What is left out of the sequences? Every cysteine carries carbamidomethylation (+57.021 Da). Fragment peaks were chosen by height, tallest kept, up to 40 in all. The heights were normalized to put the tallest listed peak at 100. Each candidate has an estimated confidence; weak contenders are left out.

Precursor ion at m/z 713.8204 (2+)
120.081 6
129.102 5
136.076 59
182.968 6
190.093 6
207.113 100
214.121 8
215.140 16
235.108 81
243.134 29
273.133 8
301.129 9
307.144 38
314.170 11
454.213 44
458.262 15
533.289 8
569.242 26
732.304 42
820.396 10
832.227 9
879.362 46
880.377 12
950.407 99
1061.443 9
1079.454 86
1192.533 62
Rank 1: AYLEAFYDFCK
Probability correct: 99%
Chemical formula: C68H91N13O19S | Calculated mass: 1425.6275 Da | Precursor mass error: -0.9 ppm | Matched intensity: 89% | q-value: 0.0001 | Measured neutral mass: 1425.626 Da | Residues whose order the peaks leave open: A1-Y2, C10-K11
Matched peaks: immonium F at 120.081, y1-H2O+ at 129.102, immonium Y at 136.076, a2+ at 207.113, int(LE-CO) at 215.140, b2+ at 235.108, int(LE) at 243.134, y2+ at 307.144, int(LEA) at 314.170, y3+ at 454.213, y4+ at 569.242, y5+ at 732.304, y6+ at 879.362, y7+ at 950.407, y8-H2O+ at 1061.443, y8+ at 1079.454, y9+ at 1192.533

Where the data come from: Species listed for the study: Spodoptera frugiperda and Trichoplusia ni. Conditions of this sample: strain: High Five; material: cells; extract: tryptic peptides, high pH reversed-phase prefractionated; method: MaxQuant Andromeda peak list, HCD FTMS. Digestion was done with trypsin. Multiply charged fragments may be listed at their singly charged m/z, since the data were charge-deconvoluted.